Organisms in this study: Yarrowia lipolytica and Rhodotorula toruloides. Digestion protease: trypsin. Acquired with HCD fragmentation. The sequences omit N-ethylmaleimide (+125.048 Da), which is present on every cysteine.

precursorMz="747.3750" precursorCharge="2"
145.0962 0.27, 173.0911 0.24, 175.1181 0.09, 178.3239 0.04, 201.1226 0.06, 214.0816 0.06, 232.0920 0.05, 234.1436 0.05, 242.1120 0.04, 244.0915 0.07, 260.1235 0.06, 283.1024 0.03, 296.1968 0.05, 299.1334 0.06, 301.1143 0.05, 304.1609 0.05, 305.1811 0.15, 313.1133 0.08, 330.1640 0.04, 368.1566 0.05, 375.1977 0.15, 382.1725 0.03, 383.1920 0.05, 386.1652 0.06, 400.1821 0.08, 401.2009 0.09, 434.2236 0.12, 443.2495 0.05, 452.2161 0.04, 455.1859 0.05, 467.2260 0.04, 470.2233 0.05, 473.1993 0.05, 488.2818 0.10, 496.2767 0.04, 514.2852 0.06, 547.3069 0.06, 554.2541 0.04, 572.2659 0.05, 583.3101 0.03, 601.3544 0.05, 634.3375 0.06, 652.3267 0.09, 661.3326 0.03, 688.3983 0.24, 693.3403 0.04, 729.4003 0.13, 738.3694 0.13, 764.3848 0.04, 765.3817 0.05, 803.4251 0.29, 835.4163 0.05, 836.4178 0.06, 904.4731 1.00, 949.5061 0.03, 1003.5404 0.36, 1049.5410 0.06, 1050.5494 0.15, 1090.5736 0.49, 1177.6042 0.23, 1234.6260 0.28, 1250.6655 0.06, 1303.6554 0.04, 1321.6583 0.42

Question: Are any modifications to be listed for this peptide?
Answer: No.

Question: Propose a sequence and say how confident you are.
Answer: TASGSSVTDSLLAER (confidence 99%)

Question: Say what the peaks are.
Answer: y1 (175.12) | y2 (304.16) | y3 (375.20) | y4 (488.28) | y6 (688.40) | y7 (803.43) | y8 (904.47) | y9 (1003.54) | y10 (1090.57) | y11 (1177.60) | y12 (1234.63) | y13 (1321.66) | y13++ (661.33) | b2 (173.09) | b3 (260.12) | y13-H2O (1303.66) | y13-H2O++ (652.33) | b3-H2O (242.11) | b4-H2O (299.13) | b5-H2O (386.17) | b6-H2O (473.20) | b7-H2O (572.27) | a2 (145.10) | precursor-H2O++ (738.37) | internal VT (201.12) | internal SGS-H2O (214.08) | internal SGS (232.09)